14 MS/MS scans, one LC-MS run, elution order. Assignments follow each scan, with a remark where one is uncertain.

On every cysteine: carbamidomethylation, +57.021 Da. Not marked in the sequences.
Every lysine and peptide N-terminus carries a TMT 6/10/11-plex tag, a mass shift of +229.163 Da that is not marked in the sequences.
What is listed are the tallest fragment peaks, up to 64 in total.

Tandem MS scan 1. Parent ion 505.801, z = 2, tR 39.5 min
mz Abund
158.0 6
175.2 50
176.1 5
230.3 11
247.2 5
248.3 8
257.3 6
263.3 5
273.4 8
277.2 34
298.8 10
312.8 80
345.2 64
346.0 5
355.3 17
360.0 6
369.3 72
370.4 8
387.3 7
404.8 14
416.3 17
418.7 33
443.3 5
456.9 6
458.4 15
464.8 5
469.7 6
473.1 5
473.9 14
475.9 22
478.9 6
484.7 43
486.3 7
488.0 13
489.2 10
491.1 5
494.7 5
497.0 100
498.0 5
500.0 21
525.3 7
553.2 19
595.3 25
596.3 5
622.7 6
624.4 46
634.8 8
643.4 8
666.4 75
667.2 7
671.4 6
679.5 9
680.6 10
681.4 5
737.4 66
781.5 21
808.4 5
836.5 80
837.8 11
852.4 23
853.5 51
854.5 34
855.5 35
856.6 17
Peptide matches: {"DAHALVR": 0.90}
Calculated mass: 1009.5872 Da; Source protein: Nuclear pore complex protein Nup85 (PAPYR_4953, A0ABQ8UMD2)
Assignments:
| m/z | ion |
|---|---|
| 497.0 | parent-H2O++ |
| 312.8 | b4++ |
| 836.5 | b6 |
| 666.4 | y6 |
| 369.3 | b5++ or y3-H2O |
| 737.4 | b5 |
| 345.2 | b1 |
| 175.2 | y1 |
| 624.4 | b4 |
| 418.7 | b6++ |
| 595.3 | y5 |
| 553.2 | b3 |
| 416.3 | b2 |
| 458.4 | y4 |
| 667.2 | y6 isotope |
| 525.3 | a3 |
| 387.3 | y3 |
| 158.0 | y1-NH3 |

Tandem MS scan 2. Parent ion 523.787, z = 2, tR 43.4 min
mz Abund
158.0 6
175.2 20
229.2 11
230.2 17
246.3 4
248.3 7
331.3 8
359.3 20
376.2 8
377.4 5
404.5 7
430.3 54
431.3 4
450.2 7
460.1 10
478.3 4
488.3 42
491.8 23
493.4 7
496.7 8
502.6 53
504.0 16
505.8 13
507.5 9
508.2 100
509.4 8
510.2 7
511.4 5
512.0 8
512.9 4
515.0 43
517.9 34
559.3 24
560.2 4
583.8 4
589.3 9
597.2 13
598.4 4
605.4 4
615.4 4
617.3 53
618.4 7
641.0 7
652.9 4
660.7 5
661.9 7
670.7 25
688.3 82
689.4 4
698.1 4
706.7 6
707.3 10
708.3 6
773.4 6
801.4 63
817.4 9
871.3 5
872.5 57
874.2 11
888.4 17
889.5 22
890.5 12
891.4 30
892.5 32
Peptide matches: {"AEEELAR": 0.45, "EEEALAR": 0.30}
Different peptides fit this precursor.
Assignments, assuming the first:
| m/z | ion |
|---|---|
| 688.3 | b4 |
| 801.4 | b5 |
| 872.5 | b6 |
| 430.3 | b2 |
| 617.3 | y5 |
| 515.0 | parent-H2O++ |
| 488.3 | y4 |
| 559.3 | b3 |
| 359.3 | y3 |
| 175.2 | y1 |
| 229.2 | y2-NH3 |
| 618.4 | y5 isotope |
| 158.0 | y1-NH3 |
| 431.3 | b2 isotope |
| 689.4 | b4 isotope |
| 246.3 | y2 |
| 560.2 | b3 isotope |

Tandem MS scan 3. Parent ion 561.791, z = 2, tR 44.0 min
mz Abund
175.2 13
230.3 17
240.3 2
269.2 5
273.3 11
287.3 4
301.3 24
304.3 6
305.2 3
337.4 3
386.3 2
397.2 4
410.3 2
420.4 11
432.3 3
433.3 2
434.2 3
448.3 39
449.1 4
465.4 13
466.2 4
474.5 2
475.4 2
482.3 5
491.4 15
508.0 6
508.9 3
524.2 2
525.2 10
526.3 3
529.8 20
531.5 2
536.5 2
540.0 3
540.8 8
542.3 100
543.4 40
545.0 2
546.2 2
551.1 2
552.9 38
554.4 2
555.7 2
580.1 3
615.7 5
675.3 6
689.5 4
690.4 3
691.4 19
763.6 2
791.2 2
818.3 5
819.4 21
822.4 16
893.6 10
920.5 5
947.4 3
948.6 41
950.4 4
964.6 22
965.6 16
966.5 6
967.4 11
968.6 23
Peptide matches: {"AFDQQER": 0.55}
Assignments:
| m/z | ion |
|---|---|
| 542.3 | y4-H2O |
| 948.6 | b6 |
| 543.4 | y4-H2O isotope |
| 448.3 | b2 |
| 552.9 | parent-H2O++ |
| 301.3 | b1 |
| 819.4 | b5 |
| 691.4 | b4 |
| 822.4 | y6 |
| 175.2 | y1 |
| 420.4 | a2 |
| 273.3 | a1 |
| 675.3 | y5 |
| 304.3 | y2 |
| 920.5 | a6 |
| 432.3 | y3 |

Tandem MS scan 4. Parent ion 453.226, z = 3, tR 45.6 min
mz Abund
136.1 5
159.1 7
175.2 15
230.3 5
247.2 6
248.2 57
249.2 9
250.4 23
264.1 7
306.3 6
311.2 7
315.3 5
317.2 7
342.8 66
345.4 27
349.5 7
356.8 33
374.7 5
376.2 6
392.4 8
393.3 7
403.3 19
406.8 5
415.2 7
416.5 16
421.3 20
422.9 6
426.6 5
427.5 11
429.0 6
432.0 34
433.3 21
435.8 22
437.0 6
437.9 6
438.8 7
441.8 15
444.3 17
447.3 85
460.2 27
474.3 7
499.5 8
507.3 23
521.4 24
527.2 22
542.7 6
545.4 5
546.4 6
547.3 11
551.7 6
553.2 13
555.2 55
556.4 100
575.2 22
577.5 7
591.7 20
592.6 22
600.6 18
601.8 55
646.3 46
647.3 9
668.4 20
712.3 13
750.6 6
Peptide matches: {"GQCHWDVAR": 0.90}
Calculated mass: 1356.6560 Da; Source protein: Condensin-2 complex subunit H2 (PAPYR_10962, A0ABQ8U6N2)
Assignments:
| m/z | ion |
|---|---|
| 447.3 | parent-H2O+++ |
| 646.3 | y5 |
| 356.8 | b4++ |
| 460.2 | y4 |
| 345.4 | y3 |
| 507.3 | b6++ |
| 575.2 | b3 |
| 592.6 | b8++ |
| 175.2 | y1 |
| 712.3 | b4 |
| 547.3 | a3 |
| 647.3 | y5 isotope |
| 392.4 | y6++ |
| 415.2 | b2 |
| 159.1 | imm(W) |

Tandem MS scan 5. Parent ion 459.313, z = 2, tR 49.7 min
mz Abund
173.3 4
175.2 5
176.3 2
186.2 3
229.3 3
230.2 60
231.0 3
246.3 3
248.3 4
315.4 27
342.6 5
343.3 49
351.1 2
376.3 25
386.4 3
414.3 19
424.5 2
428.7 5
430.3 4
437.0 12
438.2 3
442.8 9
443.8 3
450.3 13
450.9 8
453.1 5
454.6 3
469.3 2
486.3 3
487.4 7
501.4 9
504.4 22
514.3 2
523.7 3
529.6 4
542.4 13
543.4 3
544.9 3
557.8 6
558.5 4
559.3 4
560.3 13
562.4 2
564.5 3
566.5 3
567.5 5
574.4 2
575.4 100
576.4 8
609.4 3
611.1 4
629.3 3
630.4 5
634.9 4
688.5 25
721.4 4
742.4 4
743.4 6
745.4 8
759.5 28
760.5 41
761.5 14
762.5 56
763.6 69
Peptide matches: unidentified

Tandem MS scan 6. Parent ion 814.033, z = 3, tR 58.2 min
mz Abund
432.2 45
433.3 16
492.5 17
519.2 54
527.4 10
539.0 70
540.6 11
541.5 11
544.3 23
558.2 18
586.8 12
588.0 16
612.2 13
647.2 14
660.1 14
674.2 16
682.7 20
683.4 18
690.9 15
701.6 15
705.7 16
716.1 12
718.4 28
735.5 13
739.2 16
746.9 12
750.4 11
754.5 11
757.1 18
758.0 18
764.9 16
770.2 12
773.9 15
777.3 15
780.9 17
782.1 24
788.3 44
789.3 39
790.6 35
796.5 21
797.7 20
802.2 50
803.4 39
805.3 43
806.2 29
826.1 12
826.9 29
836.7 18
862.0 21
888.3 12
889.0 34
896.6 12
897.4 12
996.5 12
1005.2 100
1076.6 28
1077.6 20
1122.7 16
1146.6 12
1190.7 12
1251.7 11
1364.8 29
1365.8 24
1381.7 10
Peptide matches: {"YVSQEGNDQNPCTAQSPCR": 0.99}
Calculated mass: 2439.0746 Da; Source protein: Protein kinase domain-containing protein (PAPYR_3359, A0ABQ8UME0)
Assignments:
| m/z | ion |
|---|---|
| 1005.2 | b16++ |
| 539.0 | y9++ |
| 519.2 | y4 |
| 432.2 | y3 |
| 1364.8 | b10 |
| 1076.6 | y9 |
| 718.4 | y6 |
| 1365.8 | b10 isotope |
| 862.0 | b13++ |
| 1077.6 | y9 isotope |
| 836.7 | b5 |
| 492.5 | b2 |
| 433.3 | y3 isotope |
| 1122.7 | b8 |
| 660.1 | y11++ |
| 647.2 | y5 |
| 1190.7 | y10 |

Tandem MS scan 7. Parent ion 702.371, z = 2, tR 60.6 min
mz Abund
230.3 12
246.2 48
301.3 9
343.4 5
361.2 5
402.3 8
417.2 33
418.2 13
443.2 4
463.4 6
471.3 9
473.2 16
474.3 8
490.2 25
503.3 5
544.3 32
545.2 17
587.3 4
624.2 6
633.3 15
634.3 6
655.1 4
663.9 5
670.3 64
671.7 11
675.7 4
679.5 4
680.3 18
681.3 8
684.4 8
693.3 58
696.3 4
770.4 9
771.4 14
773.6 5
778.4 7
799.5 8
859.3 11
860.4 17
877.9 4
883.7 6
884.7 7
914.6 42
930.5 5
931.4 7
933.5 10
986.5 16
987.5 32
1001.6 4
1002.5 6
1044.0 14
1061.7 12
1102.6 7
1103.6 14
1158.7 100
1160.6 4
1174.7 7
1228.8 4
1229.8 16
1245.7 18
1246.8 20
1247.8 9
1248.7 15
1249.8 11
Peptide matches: {"LQTQVDEDAR": 0.90}
Calculated mass: 1402.7255 Da; Source protein: Uncharacterized protein (PAPYR_221, A0ABQ8UV63)
Assignments:
| m/z | ion |
|---|---|
| 1158.7 | b8 |
| 693.3 | parent-H2O++ |
| 246.2 | y2 |
| 914.6 | b6 |
| 544.3 | a3 |
| 490.2 | y4 |
| 473.2 | y4-NH3 |
| 1229.8 | b9 |
| 1061.7 | y9 |
| 933.5 | y8 |
| 471.3 | b2 |
| 799.5 | b5 |
| 343.4 | b1 |
| 361.2 | y3 |
| 587.3 | y5-H2O |
| 443.2 | a2 |

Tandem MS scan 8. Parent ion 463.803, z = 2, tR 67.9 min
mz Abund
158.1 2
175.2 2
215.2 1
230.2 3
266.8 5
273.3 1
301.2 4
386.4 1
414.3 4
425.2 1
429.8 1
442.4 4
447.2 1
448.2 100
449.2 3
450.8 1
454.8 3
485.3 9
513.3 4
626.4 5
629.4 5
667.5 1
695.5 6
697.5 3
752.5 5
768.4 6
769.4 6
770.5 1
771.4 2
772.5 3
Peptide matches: {"AIAPLGR": 0.90}
Calculated mass: 925.5912 Da; Source protein: Nucleoporin protein Ndc1-Nup (PAPYR_6953, A0ABQ8UEA3)
Assignments:
| m/z | ion |
|---|---|
| 485.3 | b3 |
| 695.5 | b5 |
| 752.5 | b6 |
| 626.4 | y6 |
| 442.4 | y4 |
| 301.2 | b1 |
| 414.3 | b2 |
| 513.3 | y5 |
| 454.8 | parent-H2O++ |
| 175.2 | y1 |

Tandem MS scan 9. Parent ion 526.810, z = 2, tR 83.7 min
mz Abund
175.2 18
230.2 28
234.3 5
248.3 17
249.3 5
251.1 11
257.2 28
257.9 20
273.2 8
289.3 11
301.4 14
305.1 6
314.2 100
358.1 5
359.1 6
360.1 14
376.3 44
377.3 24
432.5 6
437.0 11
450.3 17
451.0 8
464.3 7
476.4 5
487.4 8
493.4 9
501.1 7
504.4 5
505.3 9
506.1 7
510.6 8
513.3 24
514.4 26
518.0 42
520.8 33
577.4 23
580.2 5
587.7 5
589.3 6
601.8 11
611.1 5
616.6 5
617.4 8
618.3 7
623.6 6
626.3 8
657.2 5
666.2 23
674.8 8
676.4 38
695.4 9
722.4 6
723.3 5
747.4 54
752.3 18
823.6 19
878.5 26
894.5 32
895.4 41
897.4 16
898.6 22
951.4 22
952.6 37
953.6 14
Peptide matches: {"AYLVAMR": 0.90}
Calculated mass: 1051.6051 Da; Source protein: alpha-1,2-Mannosidase (PAPYR_5168, A0ABQ8UN36)
Assignments:
| m/z | ion |
|---|---|
| 747.4 | b5 |
| 518.0 | parent-H2O++ |
| 676.4 | b4 |
| 878.5 | b6 |
| 577.4 | b3 |
| 752.3 | y6 |
| 175.2 | y1 |
| 360.1 | y3-NH3 |
| 273.2 | a1 |
| 464.3 | b2 |
| 359.1 | y3-H2O |
| 589.3 | y5 |

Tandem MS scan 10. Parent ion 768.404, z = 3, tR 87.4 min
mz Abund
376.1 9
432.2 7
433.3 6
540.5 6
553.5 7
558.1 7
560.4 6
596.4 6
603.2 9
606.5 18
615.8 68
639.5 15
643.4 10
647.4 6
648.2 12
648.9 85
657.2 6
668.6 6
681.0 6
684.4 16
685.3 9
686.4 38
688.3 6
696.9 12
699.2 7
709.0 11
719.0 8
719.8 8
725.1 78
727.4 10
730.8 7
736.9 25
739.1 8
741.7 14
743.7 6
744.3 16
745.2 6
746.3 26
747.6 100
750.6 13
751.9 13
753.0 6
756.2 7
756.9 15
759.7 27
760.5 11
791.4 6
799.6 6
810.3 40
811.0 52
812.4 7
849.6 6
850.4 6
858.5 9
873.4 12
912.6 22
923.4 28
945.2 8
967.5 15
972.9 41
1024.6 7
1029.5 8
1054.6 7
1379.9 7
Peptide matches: none found

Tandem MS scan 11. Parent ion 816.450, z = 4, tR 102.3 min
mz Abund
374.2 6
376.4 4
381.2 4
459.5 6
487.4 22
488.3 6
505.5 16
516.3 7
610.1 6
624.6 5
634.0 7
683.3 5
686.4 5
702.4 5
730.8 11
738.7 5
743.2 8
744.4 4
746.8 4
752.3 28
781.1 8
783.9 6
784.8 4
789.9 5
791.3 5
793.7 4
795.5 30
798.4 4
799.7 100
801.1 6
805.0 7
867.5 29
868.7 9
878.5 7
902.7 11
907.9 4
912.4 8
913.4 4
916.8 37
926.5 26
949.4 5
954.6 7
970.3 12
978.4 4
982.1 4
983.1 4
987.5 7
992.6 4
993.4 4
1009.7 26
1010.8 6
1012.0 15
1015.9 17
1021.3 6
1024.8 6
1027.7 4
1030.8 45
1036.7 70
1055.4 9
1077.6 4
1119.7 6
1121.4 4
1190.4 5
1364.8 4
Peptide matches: {"SGLPPGEPLRPERPGEGVAQPPLGELVER": 0.99}
Calculated mass: 3261.7673 Da; Source protein: Uncharacterized protein (PAPYR_4138, A0ABQ8UKK4)
Assignments:
| m/z | ion |
|---|---|
| 799.7 | y22+++ |
| 916.8 | b25+++ |
| 867.5 | b7 |
| 752.3 | b20+++ |
| 926.5 | y26+++ |
| 1009.7 | y9 |
| 487.4 | b3 |
| 1015.9 | y19++ |
| 505.5 | y9++ |
| 730.8 | b12++ |
| 902.7 | y17++ |
| 868.7 | b7 isotope |
| 516.3 | y4 |
| 488.3 | b3 isotope |
| 1119.7 | y10-H2O |
| 374.2 | b2 |
| 459.5 | a3 |
| 1010.8 | y9 isotope |
| 702.4 | y6 |
| 1077.6 | b9 |
| 992.6 | y9-NH3 |
| 1364.8 | y13 |

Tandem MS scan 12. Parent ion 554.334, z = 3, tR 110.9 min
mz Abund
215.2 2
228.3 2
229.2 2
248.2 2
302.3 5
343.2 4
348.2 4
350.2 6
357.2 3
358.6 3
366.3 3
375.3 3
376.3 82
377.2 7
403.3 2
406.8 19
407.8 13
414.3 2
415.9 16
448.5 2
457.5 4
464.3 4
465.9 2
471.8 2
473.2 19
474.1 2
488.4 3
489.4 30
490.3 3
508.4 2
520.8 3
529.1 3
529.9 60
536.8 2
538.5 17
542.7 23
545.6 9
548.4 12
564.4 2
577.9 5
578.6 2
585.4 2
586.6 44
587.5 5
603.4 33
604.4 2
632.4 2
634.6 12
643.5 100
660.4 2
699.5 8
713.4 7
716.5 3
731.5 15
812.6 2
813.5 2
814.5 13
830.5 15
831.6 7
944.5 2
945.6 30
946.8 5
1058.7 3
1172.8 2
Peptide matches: {"LAETSVDLNLK": 0.99}
Calculated mass: 1659.9813 Da; Source protein: Autophagy-related protein 7 (PAPYR_2520, A0ABQ8UU37)
Assignments:
| m/z | ion |
|---|---|
| 643.5 | b10++ |
| 376.3 | y1 |
| 529.9 | b8++ |
| 586.6 | b9++ or y3-NH3 |
| 603.4 | y3 |
| 945.6 | b7 |
| 489.4 | y2 |
| 406.8 | b6-H2O++ |
| 473.2 | b7++ |
| 415.9 | b6++ |
| 830.5 | b6 |
| 731.5 | b5 |
| 814.5 | y5-NH3 |
| 634.6 | b10-H2O++ |
| 548.4 | parent-H2O+++ |
| 699.5 | y4-NH3 |
| 377.2 | y1 isotope |
| 713.4 | b5-H2O |
| 577.9 | b9-H2O++ |
| 302.3 | y3++ |
| 464.3 | b7-H2O++ |
| 343.2 | b1 |
| 1058.7 | b8 |
| 716.5 | y4 |
| 520.8 | b8-H2O++ |
| 490.3 | y2 isotope |
| 366.3 | b5++ |
| 1172.8 | b9 |
| 604.4 | y3 isotope |
| 414.3 | b2 |

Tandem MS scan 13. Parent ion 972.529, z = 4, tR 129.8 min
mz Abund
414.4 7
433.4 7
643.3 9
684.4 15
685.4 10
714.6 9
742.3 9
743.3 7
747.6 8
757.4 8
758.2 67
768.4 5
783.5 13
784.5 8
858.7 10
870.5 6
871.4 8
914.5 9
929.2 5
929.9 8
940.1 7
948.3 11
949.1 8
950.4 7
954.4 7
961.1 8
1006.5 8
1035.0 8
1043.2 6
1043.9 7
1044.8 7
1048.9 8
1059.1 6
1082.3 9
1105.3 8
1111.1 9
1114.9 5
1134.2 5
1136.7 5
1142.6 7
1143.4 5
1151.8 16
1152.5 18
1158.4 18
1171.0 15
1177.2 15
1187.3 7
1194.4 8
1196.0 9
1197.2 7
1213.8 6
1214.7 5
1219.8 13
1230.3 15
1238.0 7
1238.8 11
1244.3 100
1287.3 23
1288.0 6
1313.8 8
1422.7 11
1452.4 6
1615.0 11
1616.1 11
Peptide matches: no peptide assigned

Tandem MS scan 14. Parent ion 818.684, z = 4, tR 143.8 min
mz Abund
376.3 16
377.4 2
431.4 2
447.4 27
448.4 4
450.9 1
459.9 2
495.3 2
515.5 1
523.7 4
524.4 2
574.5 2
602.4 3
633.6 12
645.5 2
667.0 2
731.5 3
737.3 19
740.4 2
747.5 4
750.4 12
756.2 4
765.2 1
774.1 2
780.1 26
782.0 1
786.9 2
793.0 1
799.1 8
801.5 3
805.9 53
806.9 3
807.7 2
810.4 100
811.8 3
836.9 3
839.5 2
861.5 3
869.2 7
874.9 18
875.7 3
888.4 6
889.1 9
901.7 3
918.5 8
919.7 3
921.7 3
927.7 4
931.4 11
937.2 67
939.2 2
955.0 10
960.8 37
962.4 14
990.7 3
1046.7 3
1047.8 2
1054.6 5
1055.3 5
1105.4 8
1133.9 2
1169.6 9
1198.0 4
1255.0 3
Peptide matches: unidentified

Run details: In terms of species, the sample is from Paratrimastix pyriformis. Conditions of this sample: material: cells; tmt channels: differential centrifugation subcellular fractions (LOPIT). Digestion was done with trypsin. The peptide ions were fragmented by CID; the mass spectrometer was Orbitrap Fusion. Low-resolution MS/MS; allow 0.5 m/z on fragment masses.